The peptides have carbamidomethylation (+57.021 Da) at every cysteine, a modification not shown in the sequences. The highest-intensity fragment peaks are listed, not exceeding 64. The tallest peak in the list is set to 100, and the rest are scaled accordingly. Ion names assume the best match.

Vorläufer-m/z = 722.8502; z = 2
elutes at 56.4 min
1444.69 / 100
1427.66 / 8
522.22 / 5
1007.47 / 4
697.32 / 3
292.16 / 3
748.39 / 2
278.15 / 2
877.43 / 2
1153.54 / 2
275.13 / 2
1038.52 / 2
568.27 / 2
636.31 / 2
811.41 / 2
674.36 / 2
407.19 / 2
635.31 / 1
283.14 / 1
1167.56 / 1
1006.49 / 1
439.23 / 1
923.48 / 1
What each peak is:
* 278.15 = y2
* 407.19 = y3
* 522.22 = y4
* 635.31 = y5
* 748.39 = y6
* 877.43 = y7
* 1006.49 = y8
* 1153.54 = y9
* 292.16 = b2
* 439.23 = b3
* 568.27 = b4
* 697.32 = b5
* 923.48 = b7
* 1038.52 = b8
* 1167.56 = b9
* 1444.69 = precursor
Putative IDs: {"KYFEELIDEMK": "confident, 99%"}
Mods: none; Error: -6.7 ppm; Intensity explained: 87%; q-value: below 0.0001; Residues the ladder does not order: K1-Y2, M10-K11

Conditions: Proteins were proteolysed with trypsin.